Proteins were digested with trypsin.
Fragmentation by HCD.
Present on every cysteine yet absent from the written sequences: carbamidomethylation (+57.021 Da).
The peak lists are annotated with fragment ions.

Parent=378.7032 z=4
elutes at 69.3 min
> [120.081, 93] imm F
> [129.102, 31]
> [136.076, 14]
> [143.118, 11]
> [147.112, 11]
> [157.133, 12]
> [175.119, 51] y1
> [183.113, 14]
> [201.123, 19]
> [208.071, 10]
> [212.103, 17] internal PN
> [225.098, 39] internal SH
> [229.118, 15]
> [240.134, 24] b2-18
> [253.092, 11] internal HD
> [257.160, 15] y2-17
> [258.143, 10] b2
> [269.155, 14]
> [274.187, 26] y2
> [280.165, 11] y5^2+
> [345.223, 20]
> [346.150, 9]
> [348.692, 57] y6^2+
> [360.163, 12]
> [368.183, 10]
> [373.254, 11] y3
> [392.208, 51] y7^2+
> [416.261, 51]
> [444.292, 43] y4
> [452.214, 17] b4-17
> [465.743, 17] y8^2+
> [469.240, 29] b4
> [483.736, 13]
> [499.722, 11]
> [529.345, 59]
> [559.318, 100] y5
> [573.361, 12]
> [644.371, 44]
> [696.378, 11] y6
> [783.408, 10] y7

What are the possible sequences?
KEPNLFSHDAVVR 99%

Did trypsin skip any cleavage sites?
1 missed, following K1.

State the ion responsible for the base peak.
mz=559.318; ion=y5; description=the last 5 residues (DAVVR), charge 1+

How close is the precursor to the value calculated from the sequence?
The calculated m/z is 378.7046, so the error is -3.7 ppm.

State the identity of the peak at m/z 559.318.
m/z 559.318 is identified as y5, representing the last 5 residues (DAVVR), charge 1+.